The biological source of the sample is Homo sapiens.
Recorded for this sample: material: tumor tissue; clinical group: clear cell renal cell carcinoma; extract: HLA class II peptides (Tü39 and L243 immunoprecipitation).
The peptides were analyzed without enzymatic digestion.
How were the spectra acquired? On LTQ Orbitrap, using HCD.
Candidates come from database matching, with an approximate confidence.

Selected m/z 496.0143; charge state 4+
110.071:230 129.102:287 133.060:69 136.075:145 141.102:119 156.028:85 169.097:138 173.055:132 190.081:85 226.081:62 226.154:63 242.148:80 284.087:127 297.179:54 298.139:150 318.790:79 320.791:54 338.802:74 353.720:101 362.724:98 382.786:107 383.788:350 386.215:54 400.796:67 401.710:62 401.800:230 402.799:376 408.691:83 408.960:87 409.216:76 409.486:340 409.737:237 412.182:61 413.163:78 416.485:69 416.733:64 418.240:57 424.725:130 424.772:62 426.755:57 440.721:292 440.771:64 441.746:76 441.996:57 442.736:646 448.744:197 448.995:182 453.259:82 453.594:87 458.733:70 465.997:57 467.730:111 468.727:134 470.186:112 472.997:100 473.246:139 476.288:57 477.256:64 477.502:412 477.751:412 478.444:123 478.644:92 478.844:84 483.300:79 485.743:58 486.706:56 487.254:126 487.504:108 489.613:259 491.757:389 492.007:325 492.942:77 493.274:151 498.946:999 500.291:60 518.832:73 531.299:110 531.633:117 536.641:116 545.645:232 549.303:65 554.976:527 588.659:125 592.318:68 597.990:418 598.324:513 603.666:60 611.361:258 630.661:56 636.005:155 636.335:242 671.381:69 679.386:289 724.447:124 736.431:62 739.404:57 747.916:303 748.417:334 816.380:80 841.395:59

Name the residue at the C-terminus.
G, glycine.

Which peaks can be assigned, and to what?
- 190.081: y2 +NG
- 386.215: b3 +QRT
- 611.361: b5 +PK
- 724.447: b6 +I
- 362.724: b6²⁺
- 426.755: b7²⁺ +Q
- 476.288: b8²⁺ +V
- 679.386: b11²⁺ +YSR
- 453.259: b11³⁺
- 747.916: b12²⁺ +H
- 498.946: b12³⁺
- 531.299: b13³⁺ +P
- 554.976: b14³⁺ +A
- 597.990: b15³⁺ +E
- 636.005: b16³⁺ +N
- 173.055: y2-NH3
- 470.186: y5-NH3
- 297.179: b5-H2O²⁺
- 353.720: b6-H2O²⁺
- 418.240: b7-NH3²⁺
- 549.303: b9-NH3²⁺
- 739.404: b12-NH3²⁺
- 491.757: precursor-NH3⁴⁺
- 298.139: int(PAE)
- 412.182: int(PAEN)
- 483.300: int(RTPK)
- 110.071: immonium H
- 136.075: immonium Y
- 453.594: b11³⁺ isotope
- 492.007: precursor-NH3⁴⁺ isotope
- 531.633: b13³⁺ isotope
- 598.324: b15³⁺ isotope
- 636.335: b16³⁺ isotope
- 748.417: b12²⁺ isotope

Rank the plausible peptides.
QRTPKIQVYSRHPAENG [0.99]